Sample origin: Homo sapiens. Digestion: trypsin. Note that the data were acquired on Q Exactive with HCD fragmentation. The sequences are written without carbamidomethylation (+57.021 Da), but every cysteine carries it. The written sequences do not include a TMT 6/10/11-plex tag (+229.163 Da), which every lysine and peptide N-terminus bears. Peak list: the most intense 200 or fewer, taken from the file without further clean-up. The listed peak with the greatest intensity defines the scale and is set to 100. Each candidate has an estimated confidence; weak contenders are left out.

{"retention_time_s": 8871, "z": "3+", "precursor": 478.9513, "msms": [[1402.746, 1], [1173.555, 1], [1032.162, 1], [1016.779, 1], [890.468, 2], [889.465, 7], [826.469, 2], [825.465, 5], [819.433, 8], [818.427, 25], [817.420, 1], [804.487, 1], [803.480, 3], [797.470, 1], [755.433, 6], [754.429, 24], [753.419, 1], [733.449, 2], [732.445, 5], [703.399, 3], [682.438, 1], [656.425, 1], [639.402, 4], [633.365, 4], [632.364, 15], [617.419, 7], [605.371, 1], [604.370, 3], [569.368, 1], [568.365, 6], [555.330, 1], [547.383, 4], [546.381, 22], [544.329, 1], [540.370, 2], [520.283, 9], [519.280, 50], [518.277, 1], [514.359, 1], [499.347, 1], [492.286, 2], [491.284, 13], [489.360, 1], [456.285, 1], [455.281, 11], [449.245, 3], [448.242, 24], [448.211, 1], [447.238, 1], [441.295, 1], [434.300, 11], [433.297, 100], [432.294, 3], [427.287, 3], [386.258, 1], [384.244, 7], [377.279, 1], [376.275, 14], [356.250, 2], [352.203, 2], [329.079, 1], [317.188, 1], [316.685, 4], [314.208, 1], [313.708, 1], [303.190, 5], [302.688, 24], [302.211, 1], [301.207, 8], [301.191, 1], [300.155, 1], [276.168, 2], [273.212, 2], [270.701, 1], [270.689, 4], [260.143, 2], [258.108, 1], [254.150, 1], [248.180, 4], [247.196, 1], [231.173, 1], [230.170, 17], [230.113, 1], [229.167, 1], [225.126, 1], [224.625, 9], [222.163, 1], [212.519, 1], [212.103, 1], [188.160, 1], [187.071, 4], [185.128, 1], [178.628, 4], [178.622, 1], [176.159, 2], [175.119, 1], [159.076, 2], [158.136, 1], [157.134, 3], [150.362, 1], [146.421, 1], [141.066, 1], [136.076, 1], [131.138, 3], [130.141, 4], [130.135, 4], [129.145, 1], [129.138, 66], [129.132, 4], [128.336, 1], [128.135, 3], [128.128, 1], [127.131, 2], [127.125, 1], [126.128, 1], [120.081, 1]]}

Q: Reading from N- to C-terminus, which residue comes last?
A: Lysine (K).

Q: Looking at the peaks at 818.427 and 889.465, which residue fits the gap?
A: gap=71.038; residue=alanine (A); residue mass=71.037

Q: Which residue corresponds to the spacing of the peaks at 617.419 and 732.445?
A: That is a gap of 115.026, so it matches aspartate (D) (residue mass 115.027).

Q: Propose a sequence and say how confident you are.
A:
1) AM[+15.9949]AIADALGK, 0.99

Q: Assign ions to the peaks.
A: 126.128 = reporter, 127.125 = reporter, 127.131 = reporter, 128.128 = reporter, 128.135 = reporter, 129.132 = reporter, 129.138 = reporter, 129.145 = reporter, 130.135 = reporter, 130.141 = reporter, 131.138 = reporter, 157.134 = int(AI-CO), 158.136 = int(AI-CO) isotope, 159.076 = int(AD-CO), 185.128 = int(AI), 187.071 = int(AD), 230.170 = whole tag, 231.173 = whole tag isotope, 258.108 = int(ADA), 273.212 = a(1)+, 300.155 = int(IAD), 301.207 = b(1)+, 302.211 = b(1)+ isotope, 376.275 = y(1)+, 377.279 = y(1)+ isotope, 384.244 = b(2)-CH4SO+, 433.297 = y(2)+, 434.300 = y(2)+ isotope, 448.242 = b(2)+, 449.245 = b(2)+ isotope, 455.281 = b(3)-CH4SO+, 456.285 = b(3)-CH4SO+ isotope, 491.284 = a(3)+, 492.286 = a(3)+ isotope, 519.280 = b(3)+, 520.283 = b(3)+ isotope, 546.381 = y(3)+, 547.383 = y(3)+ isotope, 568.365 = b(4)-CH4SO+, 569.368 = b(4)-CH4SO+ isotope, 604.370 = a(4)+, 605.371 = a(4)+ isotope, 617.419 = y(4)+, 632.364 = b(4)+, 633.365 = b(4)+ isotope, 639.402 = b(5)-CH4SO+, 703.399 = b(5)+, 732.445 = y(5)+, 733.449 = y(5)+ isotope, 754.429 = b(6)-CH4SO+, 755.433 = b(6)-CH4SO+ isotope, 803.480 = y(6)+, 804.487 = y(6)+ isotope, 818.427 = b(6)+, 819.433 = b(6)+ isotope, 825.465 = b(7)-CH4SO+, 826.469 = b(7)-CH4SO+ isotope, 889.465 = b(7)+, 890.468 = b(7)+ isotope

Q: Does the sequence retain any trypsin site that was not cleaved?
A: No, none.

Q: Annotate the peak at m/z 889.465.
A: m/z 889.465 corresponds to b(7)+, i.e. the first 7 residues (AMAIADA), charge 1+.

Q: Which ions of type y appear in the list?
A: y1, y2, y3, y4, y5 and y6.